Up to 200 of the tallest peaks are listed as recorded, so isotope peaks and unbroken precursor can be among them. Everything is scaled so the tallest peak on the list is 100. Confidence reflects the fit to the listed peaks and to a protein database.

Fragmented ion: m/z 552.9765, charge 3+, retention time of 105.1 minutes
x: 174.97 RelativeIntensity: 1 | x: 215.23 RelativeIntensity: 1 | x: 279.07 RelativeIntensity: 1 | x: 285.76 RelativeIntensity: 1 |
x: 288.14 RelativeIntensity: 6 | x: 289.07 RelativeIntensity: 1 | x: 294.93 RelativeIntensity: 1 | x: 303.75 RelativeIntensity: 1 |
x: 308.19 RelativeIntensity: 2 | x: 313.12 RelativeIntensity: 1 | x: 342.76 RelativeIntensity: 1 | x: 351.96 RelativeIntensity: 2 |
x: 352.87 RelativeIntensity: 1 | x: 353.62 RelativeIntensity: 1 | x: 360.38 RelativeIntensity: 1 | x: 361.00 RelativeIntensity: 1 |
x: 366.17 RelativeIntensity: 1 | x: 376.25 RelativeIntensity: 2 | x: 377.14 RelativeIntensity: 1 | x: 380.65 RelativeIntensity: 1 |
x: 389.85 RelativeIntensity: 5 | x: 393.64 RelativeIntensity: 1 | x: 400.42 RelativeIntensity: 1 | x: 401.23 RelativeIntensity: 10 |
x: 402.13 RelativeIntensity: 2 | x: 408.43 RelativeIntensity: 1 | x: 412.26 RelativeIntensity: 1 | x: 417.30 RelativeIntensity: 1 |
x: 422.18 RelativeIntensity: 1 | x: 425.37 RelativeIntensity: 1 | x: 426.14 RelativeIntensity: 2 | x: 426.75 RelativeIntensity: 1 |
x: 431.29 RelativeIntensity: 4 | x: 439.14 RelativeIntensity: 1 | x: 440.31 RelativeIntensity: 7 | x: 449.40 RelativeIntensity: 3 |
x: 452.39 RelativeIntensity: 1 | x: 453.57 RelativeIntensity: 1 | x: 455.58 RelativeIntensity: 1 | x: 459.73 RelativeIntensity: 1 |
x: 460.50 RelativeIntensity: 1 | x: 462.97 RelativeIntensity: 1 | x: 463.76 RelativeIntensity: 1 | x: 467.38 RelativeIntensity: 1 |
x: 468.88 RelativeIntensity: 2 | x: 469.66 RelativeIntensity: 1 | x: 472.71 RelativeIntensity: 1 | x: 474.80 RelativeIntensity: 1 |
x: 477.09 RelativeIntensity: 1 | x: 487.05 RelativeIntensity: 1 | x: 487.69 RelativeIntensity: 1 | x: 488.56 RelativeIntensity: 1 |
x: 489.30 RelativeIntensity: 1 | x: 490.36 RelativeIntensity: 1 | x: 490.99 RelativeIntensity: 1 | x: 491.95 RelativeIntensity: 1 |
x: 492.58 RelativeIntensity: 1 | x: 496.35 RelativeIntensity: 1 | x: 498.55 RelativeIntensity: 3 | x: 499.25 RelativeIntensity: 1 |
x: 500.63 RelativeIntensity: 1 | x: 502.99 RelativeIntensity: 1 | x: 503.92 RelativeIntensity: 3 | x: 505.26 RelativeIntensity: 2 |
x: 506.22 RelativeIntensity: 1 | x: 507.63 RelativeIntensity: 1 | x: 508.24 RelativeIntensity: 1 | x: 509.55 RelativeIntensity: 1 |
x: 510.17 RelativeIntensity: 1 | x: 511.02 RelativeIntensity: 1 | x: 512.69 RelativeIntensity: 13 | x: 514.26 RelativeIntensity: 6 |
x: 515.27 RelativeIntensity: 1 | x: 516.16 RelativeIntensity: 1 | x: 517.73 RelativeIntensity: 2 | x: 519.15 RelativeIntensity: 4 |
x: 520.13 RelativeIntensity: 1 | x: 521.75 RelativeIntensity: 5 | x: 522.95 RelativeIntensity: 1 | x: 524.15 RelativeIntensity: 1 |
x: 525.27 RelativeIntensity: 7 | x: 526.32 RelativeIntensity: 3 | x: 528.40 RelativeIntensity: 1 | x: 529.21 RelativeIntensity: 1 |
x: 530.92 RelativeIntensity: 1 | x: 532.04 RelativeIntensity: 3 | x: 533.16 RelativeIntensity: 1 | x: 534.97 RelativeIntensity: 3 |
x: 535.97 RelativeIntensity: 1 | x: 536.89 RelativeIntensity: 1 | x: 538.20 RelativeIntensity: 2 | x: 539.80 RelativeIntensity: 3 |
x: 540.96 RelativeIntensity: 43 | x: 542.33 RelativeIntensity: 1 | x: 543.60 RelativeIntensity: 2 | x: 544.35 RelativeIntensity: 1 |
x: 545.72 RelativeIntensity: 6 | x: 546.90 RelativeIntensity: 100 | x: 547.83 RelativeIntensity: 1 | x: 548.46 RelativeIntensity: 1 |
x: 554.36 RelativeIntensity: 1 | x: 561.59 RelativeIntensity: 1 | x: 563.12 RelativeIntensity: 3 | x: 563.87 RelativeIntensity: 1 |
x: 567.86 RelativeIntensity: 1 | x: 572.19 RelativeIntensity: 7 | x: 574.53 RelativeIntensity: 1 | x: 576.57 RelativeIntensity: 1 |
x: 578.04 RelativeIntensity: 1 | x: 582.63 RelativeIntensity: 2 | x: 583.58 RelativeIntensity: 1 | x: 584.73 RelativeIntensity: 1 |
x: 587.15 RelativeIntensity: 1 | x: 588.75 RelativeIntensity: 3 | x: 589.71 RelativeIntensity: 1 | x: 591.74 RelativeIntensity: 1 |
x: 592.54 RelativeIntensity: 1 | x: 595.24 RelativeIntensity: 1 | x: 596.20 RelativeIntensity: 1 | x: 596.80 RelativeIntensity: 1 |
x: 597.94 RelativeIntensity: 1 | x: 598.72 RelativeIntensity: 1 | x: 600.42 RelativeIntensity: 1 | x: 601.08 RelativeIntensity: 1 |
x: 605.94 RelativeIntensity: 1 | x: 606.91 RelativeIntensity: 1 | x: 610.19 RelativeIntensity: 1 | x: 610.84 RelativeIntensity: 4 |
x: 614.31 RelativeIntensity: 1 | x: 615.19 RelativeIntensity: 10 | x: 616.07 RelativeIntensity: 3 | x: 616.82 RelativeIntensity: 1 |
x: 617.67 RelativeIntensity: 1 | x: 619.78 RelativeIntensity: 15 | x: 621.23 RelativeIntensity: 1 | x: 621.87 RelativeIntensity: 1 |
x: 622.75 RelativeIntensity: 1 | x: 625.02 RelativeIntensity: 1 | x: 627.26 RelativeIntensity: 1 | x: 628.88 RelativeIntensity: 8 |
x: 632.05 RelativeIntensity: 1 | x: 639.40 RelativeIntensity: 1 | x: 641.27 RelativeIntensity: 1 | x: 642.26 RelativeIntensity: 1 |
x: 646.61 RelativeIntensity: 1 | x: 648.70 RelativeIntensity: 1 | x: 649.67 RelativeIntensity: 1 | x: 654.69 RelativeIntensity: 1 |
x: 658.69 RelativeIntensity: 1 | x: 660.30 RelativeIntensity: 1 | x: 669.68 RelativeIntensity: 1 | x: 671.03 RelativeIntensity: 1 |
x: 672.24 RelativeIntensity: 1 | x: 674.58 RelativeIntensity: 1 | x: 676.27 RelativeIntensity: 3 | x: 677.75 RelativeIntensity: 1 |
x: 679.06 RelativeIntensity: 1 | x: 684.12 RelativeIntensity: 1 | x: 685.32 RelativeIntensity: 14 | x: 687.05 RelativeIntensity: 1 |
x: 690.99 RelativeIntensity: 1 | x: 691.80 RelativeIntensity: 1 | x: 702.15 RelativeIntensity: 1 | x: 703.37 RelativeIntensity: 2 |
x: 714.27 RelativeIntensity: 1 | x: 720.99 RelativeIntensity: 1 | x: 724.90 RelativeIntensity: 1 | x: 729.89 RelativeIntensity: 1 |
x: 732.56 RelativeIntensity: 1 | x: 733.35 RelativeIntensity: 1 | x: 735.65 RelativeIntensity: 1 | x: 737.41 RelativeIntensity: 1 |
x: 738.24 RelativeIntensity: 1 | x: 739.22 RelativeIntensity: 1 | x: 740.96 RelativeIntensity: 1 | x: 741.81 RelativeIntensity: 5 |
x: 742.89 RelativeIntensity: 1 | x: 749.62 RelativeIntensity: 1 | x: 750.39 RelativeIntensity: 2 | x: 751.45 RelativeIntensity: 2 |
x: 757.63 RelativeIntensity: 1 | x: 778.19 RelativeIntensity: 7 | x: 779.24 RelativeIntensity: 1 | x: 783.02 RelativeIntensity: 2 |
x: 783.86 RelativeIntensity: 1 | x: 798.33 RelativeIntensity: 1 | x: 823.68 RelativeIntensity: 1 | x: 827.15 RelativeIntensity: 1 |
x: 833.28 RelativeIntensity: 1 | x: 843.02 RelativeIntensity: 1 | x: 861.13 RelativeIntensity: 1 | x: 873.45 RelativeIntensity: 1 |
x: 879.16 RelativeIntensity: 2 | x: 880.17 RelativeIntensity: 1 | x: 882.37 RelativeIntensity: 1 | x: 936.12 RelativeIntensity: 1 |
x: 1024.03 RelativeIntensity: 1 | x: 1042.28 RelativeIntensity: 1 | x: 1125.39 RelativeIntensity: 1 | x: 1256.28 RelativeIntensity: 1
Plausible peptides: {"[TMT6plex]-FQTDGTYTLIIR": "99%"}
Calculated monoisotopic mass: 1655.9086 Da | Precursor error: -0.5 ppm | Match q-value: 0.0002 | Protein: 26S proteasome non-ATPase regulatory subunit 3 (Psmd3, P14685) | Residues: 382-393 | Taxon: Mus musculus | Observed mass: 1655.908 Da
Assigned peaks: y2 288.14, y3 401.23, y3 13C 402.13, b2 505.26, b2 13C 506.22, b7-H2O++ 512.69, y4 514.26, y4 13C 515.27, b7++ 521.75, prec-H2O+++ 546.90, b8-H2O++ 563.12, b8++ 572.19, y5 615.19, y5 13C 616.07, b9-H2O++ 619.78, b9++ 628.88, b10-H2O++ 676.27, b10++ 685.32, b4-H2O 703.37, b11++ 741.81

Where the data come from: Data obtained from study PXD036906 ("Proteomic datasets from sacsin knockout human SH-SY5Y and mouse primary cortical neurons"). The sample under study is from Mus musculus. The enzyme used for digestion was trypsin. The fragments were produced by CID. Low-resolution MS/MS; allow 0.5 m/z on fragment masses.